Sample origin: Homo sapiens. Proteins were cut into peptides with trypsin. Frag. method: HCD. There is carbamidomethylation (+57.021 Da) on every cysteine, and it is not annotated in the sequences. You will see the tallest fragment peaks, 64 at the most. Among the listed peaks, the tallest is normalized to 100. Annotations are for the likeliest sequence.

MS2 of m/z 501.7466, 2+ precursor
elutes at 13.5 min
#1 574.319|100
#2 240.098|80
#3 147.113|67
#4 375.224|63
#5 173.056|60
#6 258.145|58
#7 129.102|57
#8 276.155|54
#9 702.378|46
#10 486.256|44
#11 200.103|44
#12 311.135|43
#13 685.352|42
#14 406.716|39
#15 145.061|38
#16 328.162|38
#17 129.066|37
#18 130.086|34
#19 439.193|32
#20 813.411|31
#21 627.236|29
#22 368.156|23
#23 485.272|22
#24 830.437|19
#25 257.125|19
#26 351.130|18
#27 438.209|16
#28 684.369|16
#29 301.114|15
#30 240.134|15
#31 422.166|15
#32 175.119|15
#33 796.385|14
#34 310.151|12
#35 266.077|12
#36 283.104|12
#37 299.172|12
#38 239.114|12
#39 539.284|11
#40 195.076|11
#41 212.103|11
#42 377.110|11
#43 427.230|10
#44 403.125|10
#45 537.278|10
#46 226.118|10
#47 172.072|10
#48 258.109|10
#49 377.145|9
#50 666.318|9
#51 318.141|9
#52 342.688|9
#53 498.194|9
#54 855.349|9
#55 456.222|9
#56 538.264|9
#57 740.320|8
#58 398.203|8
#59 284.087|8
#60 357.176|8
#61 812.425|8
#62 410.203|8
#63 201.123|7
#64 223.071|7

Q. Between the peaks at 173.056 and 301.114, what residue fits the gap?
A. Peak-to-peak difference 128.058; matches glutamine (Q), residue mass 128.059.

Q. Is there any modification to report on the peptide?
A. Yes, the peptide carries carbamylation on the N-terminus.

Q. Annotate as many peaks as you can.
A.
* 574.319 = y5
* 147.113 = y1
* 375.224 = y3
* 173.056 = b1
* 258.145 = y2-H2O
* 129.102 = y1-H2O
* 276.155 = y2
* 702.378 = y6
* 486.256 = y4-NH3
* 200.103 = int(QA)
* 685.352 = y6-NH3
* 406.716 = y7-H2O^2
* 145.061 = a1
* 328.162 = int(QQA)
* 130.086 = y1-NH3
* 813.411 = y7-NH3
* 485.272 = y4-H2O
* 830.437 = y7
* 257.125 = int(QQ)
* 684.369 = y6-H2O
* 301.114 = b2
* 283.104 = b2-H2O
* 299.172 = int(AQV)
* 427.230 = int(QAQV)
* 342.688 = y6-H2O^2
* 456.222 = int(QQAQ)
* 284.087 = b2-NH3
* 357.176 = int(QVE)
* 812.425 = y7-H2O

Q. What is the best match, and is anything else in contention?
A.
- [+43.0058]-EQQAQVEK: 99%

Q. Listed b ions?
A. b1 and b2.

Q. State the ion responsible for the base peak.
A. m/z 574.319 is due to y5, that is, the last 5 residues (AQVEK), charge 1+.

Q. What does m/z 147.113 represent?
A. m/z 147.113 = y1; the last residue (K), charge 1+.